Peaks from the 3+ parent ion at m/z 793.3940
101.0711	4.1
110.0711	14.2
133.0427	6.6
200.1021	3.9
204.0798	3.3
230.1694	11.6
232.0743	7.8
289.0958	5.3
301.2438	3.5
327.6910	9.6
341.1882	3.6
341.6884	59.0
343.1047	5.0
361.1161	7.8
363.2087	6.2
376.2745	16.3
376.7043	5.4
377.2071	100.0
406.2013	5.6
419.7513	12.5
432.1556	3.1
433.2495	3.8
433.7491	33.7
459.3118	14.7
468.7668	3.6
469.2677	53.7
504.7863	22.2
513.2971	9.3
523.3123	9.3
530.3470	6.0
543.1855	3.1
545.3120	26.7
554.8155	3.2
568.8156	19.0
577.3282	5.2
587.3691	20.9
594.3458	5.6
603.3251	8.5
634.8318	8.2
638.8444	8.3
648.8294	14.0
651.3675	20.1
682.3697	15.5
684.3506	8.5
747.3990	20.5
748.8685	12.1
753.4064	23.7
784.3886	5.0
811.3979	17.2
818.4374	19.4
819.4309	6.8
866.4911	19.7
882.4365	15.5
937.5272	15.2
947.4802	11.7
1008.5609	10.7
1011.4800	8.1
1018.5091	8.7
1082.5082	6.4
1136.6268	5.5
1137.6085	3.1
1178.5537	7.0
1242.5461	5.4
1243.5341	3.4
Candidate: [TMT6plex]-VTDHAIAAQC[Carbamidomethyl]AEAC[Carbamidomethyl]GAM[Oxidation]K[TMT6plex]
P(correct): 0.99
Precursor mass error: +0.3 ppm
Intensity explained: 88%
Precursor neutral mass: 2377.160 Da
Order not shown by the fragments: V1-D3
Ions assigned:
- Imm-Q, 101.0711
- Imm-H, 110.0711
- Imm-C(cam), 133.0427
- int. AQ, 200.1021
- int. C[Carbamidomethyl]A-CO, 204.0798
- tag ion, 230.1694
- int. C[Carbamidomethyl]A, 232.0743
- int. QC[Carbamidomethyl], 289.0958
- a1, 301.2438
- b4++, 341.6884
- int. C[Carbamidomethyl]AE-H2O, 343.1047
- int. C[Carbamidomethyl]AE, 361.1161
- y1, 376.2745
- b5++, 377.2071
- y5++, 406.2013
- int. C[Carbamidomethyl]AEA, 432.1556
- b6++, 433.7491
- y2-CH4SO, 459.3118
- b7++, 469.2677
- b8++, 504.7863
- y2, 523.3123
- y3-CH4SO, 530.3470
- b3, 545.3120
- b9++, 568.8156
- y4-CH4SO, 587.3691
- y3, 594.3458
- b10++, 648.8294
- y4, 651.3675
- b4, 682.3697
- b11++, 684.3506
- y5-CH4SO, 747.3990
- b12++, 748.8685
- b5, 753.4064
- b13++, 784.3886
- y5, 811.3979
- y6-CH4SO, 818.4374
- b6, 866.4911
- y6, 882.4365
- b7, 937.5272
- y7-CH4SO, 947.4802
- b8, 1008.5609
- y7, 1011.4800
- y8-CH4SO, 1018.5091
- y8, 1082.5082
- b9, 1136.6268
- y9-CH4SO, 1178.5537
- y9, 1242.5461

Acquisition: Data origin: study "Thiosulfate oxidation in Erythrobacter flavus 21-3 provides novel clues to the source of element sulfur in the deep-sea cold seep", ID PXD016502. Material from Qipengyuania flava was analysed. Digested with trypsin. MS/MS on Q Exactive Plus, fragmentation by HCD.